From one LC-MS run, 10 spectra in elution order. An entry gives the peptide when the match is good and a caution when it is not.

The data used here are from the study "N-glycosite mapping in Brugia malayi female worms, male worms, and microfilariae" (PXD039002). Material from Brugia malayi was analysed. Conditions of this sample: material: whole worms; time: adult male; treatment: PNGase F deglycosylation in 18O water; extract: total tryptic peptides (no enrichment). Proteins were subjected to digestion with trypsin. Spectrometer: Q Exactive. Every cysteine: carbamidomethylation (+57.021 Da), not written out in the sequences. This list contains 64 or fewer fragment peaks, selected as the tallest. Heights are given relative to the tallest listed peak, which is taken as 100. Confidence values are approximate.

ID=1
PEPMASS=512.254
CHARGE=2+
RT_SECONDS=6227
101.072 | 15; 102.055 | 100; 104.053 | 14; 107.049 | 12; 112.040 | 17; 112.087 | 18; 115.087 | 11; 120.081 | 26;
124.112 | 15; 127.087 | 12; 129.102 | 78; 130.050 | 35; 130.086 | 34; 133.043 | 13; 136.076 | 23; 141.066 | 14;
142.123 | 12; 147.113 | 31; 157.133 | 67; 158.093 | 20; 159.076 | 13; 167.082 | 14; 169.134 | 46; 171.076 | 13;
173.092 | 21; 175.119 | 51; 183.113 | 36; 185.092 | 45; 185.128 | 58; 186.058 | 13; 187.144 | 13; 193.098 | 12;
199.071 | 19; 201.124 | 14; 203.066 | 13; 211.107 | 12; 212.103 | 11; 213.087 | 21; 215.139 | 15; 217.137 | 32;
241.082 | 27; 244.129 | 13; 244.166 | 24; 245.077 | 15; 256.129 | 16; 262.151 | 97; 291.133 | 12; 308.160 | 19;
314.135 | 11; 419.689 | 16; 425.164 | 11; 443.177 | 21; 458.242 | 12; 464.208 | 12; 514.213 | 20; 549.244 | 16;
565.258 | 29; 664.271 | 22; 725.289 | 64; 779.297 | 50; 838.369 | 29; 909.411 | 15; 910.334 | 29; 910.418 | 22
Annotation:
y1+ +R: 175.119
y2+ +S: 262.151
y4+ +SD: 464.208
y5+ +T: 565.258
y6+ +C: 725.289
y7+ +I: 838.369
y7++: 419.689
y8+ +A: 909.411
b2+ +IA: 185.128
b4+ +IC: 458.242
y1-NH3+: 158.093
a2+: 157.133
imm(R-NH3): 112.087
imm(C(cam)): 133.043
y8+ isotope: 910.418
Proposed peptide: IAICTSDSR picked at isotope +1 [0.99]
Organism: Brugia malayi

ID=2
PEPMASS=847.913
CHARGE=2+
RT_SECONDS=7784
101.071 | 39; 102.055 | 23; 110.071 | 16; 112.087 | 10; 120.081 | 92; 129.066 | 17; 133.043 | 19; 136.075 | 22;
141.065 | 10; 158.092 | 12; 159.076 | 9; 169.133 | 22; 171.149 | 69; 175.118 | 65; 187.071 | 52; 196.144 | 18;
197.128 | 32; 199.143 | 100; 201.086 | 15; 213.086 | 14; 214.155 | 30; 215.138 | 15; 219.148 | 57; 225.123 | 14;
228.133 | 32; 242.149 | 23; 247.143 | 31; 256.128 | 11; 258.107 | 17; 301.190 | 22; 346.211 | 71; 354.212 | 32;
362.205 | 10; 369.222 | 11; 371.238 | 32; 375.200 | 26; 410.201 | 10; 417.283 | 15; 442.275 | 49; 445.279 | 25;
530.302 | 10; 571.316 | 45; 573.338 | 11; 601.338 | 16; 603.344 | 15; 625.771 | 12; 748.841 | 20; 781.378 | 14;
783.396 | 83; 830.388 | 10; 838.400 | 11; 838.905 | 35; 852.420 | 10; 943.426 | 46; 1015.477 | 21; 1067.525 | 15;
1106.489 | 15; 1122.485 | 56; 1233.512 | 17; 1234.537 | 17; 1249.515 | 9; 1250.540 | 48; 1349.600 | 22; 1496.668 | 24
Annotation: -
Proposed peptide: unidentified

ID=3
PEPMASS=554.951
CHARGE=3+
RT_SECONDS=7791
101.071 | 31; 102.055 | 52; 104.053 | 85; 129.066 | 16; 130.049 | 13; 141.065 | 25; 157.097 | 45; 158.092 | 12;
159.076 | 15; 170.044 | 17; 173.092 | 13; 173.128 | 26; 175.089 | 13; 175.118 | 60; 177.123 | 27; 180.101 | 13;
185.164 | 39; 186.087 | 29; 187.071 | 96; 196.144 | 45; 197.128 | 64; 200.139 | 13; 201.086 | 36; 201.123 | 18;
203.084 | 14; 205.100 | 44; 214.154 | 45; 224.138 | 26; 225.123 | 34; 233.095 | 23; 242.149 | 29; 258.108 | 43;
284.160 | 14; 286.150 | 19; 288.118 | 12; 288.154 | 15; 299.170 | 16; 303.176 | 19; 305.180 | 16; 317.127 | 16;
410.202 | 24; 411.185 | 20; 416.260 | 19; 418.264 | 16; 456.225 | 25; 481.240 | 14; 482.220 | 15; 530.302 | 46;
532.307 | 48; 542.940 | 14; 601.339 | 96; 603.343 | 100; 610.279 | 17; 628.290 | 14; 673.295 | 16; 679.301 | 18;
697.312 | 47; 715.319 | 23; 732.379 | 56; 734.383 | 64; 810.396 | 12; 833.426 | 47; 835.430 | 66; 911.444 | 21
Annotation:
y1+ +R: 175.118
y2+ +Q: 303.176
y3+ +L: 416.260
y4+ +N: 530.302
y5+ +A: 601.339
y6+ +M: 732.379
y7+ +T: 833.426
b2+ +QL: 242.149
b3+ +G: 299.170
b6+ +EAE: 628.290
b7+ +S: 715.319
y1-NH3+: 158.092
y2-NH3+: 286.150
b2-H2O+: 224.138
b2-NH3+: 225.123
b4-H2O+: 410.202
b4-NH3+: 411.185
b5-H2O+: 481.240
b5-NH3+: 482.220
b6-H2O+: 610.279
b7-H2O+: 697.312
b8-H2O+: 810.396
b9-H2O+: 911.444
a1+: 101.071
a2+: 214.154
int. GE-CO: 159.076
int. EA-CO: 173.092
int. SL-CO: 173.128
int. MA-CO: 175.089
int. AN: 186.087
int. GE: 187.071
int. EA: 201.086
int. SL: 201.123
int. MA: 203.084
int. TM-CO: 205.100
int. TM: 233.095
int. GEA: 258.108
int. AES: 288.118
int. MAN: 317.127
imm(E): 102.055
imm(M): 104.053
Proposed peptide: QLGEAESLTMANLQR picked at isotope +2 [0.99]

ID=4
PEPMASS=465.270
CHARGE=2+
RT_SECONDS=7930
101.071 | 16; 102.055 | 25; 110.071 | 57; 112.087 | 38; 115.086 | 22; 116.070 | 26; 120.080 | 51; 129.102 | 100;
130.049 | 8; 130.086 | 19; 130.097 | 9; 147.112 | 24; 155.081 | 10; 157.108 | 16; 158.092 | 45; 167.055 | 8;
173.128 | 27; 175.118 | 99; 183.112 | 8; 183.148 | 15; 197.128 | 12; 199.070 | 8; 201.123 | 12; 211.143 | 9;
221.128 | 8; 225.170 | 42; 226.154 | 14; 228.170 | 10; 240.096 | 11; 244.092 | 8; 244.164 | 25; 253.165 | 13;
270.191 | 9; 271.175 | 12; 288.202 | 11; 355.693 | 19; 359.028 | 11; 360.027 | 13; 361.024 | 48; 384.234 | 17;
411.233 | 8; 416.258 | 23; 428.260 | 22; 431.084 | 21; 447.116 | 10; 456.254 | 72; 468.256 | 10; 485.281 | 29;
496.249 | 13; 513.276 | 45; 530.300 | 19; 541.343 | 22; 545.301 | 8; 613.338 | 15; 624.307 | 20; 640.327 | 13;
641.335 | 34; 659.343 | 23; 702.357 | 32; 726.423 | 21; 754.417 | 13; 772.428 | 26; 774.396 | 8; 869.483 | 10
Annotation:
y1+ +R: 175.118
y2+ +L: 288.202
y3+ +Q: 416.258
y4+ +E: 545.301
y5+ +N: 659.343
y6+ +L: 772.428
b2+ +RL: 270.191
b3+ +N: 384.234
b4+ +E: 513.276
b5+ +Q: 641.335
b6+ +L: 754.417
y1-H2O+: 157.108
y1-NH3+: 158.092
y2-NH3+: 271.175
b2-NH3+: 253.165
b4-NH3+: 496.249
b5-NH3+: 624.307
a4+: 485.281
a5+: 613.338
a6+: 726.423
p-NH3++: 456.254
imm(Q): 101.071
imm(E): 102.055
imm(R-NH3): 112.087
Proposed peptide: RLNEQLR picked at isotope +1 [0.98]

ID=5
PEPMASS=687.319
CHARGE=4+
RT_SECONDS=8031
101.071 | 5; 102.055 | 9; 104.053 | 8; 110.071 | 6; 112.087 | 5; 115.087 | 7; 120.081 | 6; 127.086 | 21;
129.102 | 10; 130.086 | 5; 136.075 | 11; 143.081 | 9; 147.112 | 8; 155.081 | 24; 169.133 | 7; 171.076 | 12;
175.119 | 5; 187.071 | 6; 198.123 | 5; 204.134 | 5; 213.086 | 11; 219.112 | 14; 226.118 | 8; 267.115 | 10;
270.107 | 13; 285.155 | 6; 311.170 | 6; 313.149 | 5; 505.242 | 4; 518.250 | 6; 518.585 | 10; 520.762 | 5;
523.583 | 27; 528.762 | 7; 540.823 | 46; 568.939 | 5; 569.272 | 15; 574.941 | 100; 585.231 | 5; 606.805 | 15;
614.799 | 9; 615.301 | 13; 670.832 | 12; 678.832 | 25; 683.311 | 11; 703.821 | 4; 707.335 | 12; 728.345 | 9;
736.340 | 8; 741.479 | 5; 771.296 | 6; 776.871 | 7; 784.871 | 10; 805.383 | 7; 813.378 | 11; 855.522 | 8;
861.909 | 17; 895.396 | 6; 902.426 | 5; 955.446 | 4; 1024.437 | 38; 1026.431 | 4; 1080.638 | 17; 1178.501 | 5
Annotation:
y1+ +K: 147.112
y2+ +G: 204.134
y9+: 902.426
y12++ +PGR: 606.805
y14++ +GA: 670.832
y15++ +D: 728.345
y16++ +P: 776.871
y16+++: 518.250
y17++ +G: 805.383
y18++ +P[+15.9949]: 861.909
y18+++: 574.941
b2+ +GP: 155.081
b4+ +VG: 311.170
b8+: 707.335
b10+ +MG: 895.396
b11+ +E: 1024.437
y1-H2O+: 129.102
y1-NH3+: 130.086
y10-H2O++: 520.762
a2+: 127.086
int. P[+15.9949]G-CO: 143.081
int. P[+15.9949]G: 171.076
int. GE: 187.071
int. PD: 213.086
int. GAP: 226.118
int. GPD: 270.107
int. PP[+15.9949]GEMG: 585.231
imm(E): 102.055
imm(M): 104.053
imm(R-NH3): 112.087
y16+++ isotope: 518.585
Proposed peptide: GPVGPP[+15.9949]GEMGEP[+15.9949]GPDGAPGRP[+15.9949]GSP[+15.9949]GRDGK [0.25]

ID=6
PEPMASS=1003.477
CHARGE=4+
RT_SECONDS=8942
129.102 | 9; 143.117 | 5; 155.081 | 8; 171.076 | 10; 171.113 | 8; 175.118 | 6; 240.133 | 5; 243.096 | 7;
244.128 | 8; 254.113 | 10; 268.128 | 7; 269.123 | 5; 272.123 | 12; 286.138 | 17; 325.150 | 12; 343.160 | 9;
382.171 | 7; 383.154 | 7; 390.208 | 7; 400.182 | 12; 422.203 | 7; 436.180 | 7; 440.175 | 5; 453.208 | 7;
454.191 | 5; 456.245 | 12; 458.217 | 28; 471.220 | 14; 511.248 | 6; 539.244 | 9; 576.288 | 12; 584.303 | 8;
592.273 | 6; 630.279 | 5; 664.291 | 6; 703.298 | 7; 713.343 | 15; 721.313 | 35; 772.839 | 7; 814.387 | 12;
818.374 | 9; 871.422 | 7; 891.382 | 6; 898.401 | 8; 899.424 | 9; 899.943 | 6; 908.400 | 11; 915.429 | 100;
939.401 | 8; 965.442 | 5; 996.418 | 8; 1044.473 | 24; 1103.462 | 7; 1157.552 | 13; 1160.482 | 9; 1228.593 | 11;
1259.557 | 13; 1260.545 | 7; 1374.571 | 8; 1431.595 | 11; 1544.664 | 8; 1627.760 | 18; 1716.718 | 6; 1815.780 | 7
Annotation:
y1+ +R: 175.118
y3+ +SQ: 390.208
y4+ +W: 576.288
y6+ +P[+15.9949]E: 818.374
y7+ +P: 915.429
y7++: 458.217
y8+ +E: 1044.473
y9+ +I: 1157.552
y10+ +A: 1228.593
y14+: 1627.760
y14++: 814.387
b2+ +GP[+15.9949]: 171.076
b3+ +P: 268.128
b4+ +G: 325.150
b5+ +P: 422.203
b7+ +P[+15.9949]G: 592.273
b8+ +E: 721.313
b10+ +P[+15.9949]G: 891.382
b12+ +PD: 1103.462
b13+ +G: 1160.482
b14+ +V: 1259.557
b15+ +D: 1374.571
b16+ +G: 1431.595
b17+ +I: 1544.664
b19+ +DG: 1716.718
b20+ +V: 1815.780
y7-NH3+: 898.401
b8-H2O+: 703.298
a3+: 240.133
int. GI-CO: 143.117
int. PG: 155.081
int. GI: 171.113
int. EP[+15.9949]: 243.096
int. DGV: 272.123
int. DGI: 286.138
int. GIDG: 343.160
int. P[+15.9949]GPD: 383.154
int. P[+15.9949]GTQ: 400.182
int. P[+15.9949]GPDG: 440.175
int. P[+15.9949]GTQA: 471.220
int. P[+15.9949]GPDGV: 539.244
int. P[+15.9949]GTQAI: 584.303
Proposed peptide: GP[+15.9949]PGPP[+15.9949]GEP[+15.9949]GPDGVDGIDGVIGDIGLP[+15.9949]GTQAIEPP[+15.9949]EWSQR [0.65]; GPP[+15.9949]GPP[+15.9949]GEPGP[+15.9949]DGVDGIDGVIGDIGLP[+15.9949]GTQAIEPP[+15.9949]EWSQR [0.05]
The site of the modification is ambiguous.

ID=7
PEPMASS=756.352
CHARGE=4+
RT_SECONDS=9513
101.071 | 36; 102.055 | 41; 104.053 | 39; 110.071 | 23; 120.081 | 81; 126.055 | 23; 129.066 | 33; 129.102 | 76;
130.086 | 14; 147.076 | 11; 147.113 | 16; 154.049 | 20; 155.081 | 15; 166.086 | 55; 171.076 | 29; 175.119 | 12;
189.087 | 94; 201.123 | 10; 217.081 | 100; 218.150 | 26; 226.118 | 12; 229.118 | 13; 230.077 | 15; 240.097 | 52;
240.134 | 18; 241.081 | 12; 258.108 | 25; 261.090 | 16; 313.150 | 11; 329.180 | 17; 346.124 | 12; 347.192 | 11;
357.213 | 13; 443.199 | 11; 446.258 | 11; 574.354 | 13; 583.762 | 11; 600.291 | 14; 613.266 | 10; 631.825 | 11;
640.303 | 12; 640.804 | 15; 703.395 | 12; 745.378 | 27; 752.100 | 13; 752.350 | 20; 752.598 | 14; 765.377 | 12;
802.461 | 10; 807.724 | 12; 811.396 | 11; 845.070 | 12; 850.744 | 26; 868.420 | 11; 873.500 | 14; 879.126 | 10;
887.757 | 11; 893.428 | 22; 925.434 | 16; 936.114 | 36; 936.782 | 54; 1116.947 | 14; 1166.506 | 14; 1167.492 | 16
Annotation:
y1+ +K: 147.113
y2+ +A: 218.150
y3+ +E: 347.192
y4+ +V: 446.258
y5+ +K: 574.354
y6+ +E: 703.395
y7+ +V: 802.461
y8+ +A: 873.500
y13++: 745.378
y15++ +N[+0.9840]M: 868.420
y16++ +N: 925.434
y21+++: 807.724
y24+++ +EQQ: 936.114
b2+ +SE: 217.081
b3+ +E: 346.124
y1-H2O+: 129.102
y1-NH3+: 130.086
y2-NH3+: 201.123
y3-H2O+: 329.180
a2+: 189.087
p-NH3++++: 752.100
int. VEK: 357.213
imm(Q): 101.071
imm(E): 102.055
imm(M): 104.053
p-NH3++++ isotope: 752.350
p-NH3++++ 2nd isotope: 752.598
Proposed peptide: SEEQQESNKLNN[+0.9840]MEVMEQAVEKVEAK [0.55]; SEEQQESNKLN[+0.9840]NMEVMEQAVEKVEAK [0.15]; SEEQQESNKLNNMEVMEQ[+0.9840]AVEKVEAK [0.10]
The site of the modification is ambiguous.
Organism: Brugia malayi

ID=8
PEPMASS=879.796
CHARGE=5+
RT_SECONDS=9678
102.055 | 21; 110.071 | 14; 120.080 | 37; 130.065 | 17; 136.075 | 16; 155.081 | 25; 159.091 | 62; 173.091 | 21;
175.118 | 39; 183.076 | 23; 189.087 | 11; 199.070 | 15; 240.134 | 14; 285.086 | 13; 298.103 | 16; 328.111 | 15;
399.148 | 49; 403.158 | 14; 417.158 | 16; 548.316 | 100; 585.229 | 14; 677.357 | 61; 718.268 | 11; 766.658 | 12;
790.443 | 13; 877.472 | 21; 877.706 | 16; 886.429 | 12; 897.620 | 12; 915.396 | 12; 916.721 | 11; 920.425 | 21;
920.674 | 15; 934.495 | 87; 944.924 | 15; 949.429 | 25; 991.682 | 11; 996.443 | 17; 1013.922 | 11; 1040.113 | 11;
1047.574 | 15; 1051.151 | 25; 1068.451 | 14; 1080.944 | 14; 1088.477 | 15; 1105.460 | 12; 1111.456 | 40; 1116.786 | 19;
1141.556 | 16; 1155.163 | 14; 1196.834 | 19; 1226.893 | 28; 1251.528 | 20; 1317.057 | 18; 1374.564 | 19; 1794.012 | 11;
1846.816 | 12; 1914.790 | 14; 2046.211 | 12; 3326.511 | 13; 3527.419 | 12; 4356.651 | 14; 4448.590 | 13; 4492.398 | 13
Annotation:
y1+ +R: 175.118
y4+ +PYL: 548.316
y5+ +E: 677.357
y6+ +I: 790.443
y7+ +S: 877.472
y8+ +G: 934.495
y9+ +I: 1047.574
b4+: 417.158
b6+ +WD: 718.268
b30+++: 1116.786
b2-H2O+: 183.076
b3-H2O+: 298.103
b4-H2O+: 399.148
b5-H2O+: 585.229
a1+: 102.055
a2+: 173.091
int. DPD: 328.111
int. DTW: 403.158
imm(H): 110.071
imm(F): 120.080
imm(Y): 136.075
imm(W): 159.091
Proposed peptide: EADTWDPDDSLSATHSDRN[+0.9840]GRFEVSGQEDEIGSIEPYLR [0.55]

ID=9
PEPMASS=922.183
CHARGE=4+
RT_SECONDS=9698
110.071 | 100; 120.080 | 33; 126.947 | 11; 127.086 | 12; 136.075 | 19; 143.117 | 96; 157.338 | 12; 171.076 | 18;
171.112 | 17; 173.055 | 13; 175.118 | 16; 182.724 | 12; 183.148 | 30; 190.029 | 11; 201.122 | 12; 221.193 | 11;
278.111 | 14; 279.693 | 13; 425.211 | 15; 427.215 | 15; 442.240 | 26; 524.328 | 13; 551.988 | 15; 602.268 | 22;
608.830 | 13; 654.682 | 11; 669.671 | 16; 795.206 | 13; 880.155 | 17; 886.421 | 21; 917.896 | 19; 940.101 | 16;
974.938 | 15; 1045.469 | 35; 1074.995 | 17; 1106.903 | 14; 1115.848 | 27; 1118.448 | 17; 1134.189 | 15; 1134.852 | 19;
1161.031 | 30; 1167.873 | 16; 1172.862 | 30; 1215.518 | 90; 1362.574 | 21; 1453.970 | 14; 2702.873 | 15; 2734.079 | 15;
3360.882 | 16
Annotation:
y1+ +R: 175.118
y4+ +PP[+15.9949]G: 442.240
y5+ +C: 602.268
y11+: 1215.518
y12+ +F: 1362.574
y16++: 917.896
y33+++: 1134.189
b2+ +GI: 171.112
y4-NH3+: 425.211
a2+: 143.117
int. P[+15.9949]G: 171.076
int. DG: 173.055
int. SL: 201.122
imm(H): 110.071
imm(F): 120.080
imm(Y): 136.075
Proposed peptide: GIDGPIGNDGRDGASGVSLLATYHFPGGCIECPP[+15.9949]GR [0.35]

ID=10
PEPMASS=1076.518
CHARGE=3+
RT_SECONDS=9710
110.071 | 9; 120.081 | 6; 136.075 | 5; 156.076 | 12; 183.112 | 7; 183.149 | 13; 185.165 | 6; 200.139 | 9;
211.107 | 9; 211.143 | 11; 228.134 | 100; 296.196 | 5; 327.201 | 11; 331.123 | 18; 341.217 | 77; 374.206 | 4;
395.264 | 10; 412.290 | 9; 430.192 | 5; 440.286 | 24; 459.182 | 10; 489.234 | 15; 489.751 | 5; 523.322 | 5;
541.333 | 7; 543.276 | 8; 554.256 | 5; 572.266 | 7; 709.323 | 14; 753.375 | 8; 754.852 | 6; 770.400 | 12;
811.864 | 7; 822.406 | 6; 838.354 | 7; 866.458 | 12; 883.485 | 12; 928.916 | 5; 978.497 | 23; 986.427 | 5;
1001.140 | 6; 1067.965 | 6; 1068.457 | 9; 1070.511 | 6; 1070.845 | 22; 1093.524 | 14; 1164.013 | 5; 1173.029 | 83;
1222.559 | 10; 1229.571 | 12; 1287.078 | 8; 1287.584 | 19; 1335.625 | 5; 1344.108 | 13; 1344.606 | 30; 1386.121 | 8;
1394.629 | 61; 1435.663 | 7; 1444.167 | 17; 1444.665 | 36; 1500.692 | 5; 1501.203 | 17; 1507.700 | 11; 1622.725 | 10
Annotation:
y1+ +H: 156.076
y4+ +STD: 459.182
y5+ +L: 572.266
y6+ +H: 709.323
y7+ +I: 822.406
y9+ +GV: 978.497
y9++: 489.751
y10+ +N[+0.9840]: 1093.524
y11+ +E: 1222.559
y14+ +GDI: 1507.700
b2+ +IN: 228.134
b3+ +L: 341.217
b4+ +V: 440.286
b5+ +T: 541.333
b7+ +ND: 770.400
b8+ +I: 883.485
y5-H2O+: 554.256
y21-NH3++: 1164.013
b2-NH3+: 211.107
b5-H2O+: 523.322
b7-NH3+: 753.375
b8-NH3+: 866.458
a2+: 200.139
a4+: 412.290
p-NH3+++: 1070.511
int. IP-CO: 183.149
int. IP: 211.143
int. NLV: 327.201
int. TND: 331.123
int. PIY: 374.206
int. VTND: 430.192
int. PIYD: 489.234
imm(H): 110.071
imm(F): 120.081
imm(Y): 136.075
p-NH3+++ isotope: 1070.845
Proposed peptide: INLVTNDIPIYDSFNGDIEN[+0.9840]GVIHLSTDH picked at isotope +1 [0.90]
Organism: Brugia malayi